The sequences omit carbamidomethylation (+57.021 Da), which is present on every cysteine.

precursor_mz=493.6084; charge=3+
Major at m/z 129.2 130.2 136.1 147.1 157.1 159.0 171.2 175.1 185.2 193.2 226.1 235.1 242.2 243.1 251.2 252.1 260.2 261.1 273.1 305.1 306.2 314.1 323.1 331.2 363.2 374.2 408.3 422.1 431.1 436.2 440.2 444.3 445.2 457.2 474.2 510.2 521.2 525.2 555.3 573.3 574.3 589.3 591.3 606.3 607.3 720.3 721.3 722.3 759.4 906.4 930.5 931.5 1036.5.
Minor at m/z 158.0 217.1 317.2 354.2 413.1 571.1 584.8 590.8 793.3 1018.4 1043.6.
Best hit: LANHLGNWELALK
Match probability: 0.99
Chemical formula: C68H107N19O18
Monoisotopic mass: 1477.8041 Da
Explained intensity: 34%
Bonds covered: 11 of 12
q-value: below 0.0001
From protein: Tetratricopeptide TPR_2 (Tery_0626, Q118K6)
Species: Trichodesmium erythraeum
Order taken from the database: L1-A2
Interpreted peaks: {"y1": 147.1, "y2": 260.2, "y3": 331.2, "y4": 444.3, "y5": 573.3, "y6": 759.4, "y8": 930.5, "y9": 1043.6, "y10²⁺": 591.3, "b2": 185.2, "b4": 436.2, "b6": 606.3, "b7": 720.3, "b8": 906.4, "y5-H2O": 555.3, "b9-NH3": 1018.4, "a2": 157.1, "Imm-W": 159.0}

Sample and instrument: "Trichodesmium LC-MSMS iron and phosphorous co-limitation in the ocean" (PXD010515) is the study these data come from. Species sampled: Trichodesmium erythraeum IMS101. Proteins were subjected to digestion with trypsin. The spectra were recorded on Orbitrap Fusion. Fragment masses are of low resolution, good to about 0.5 m/z.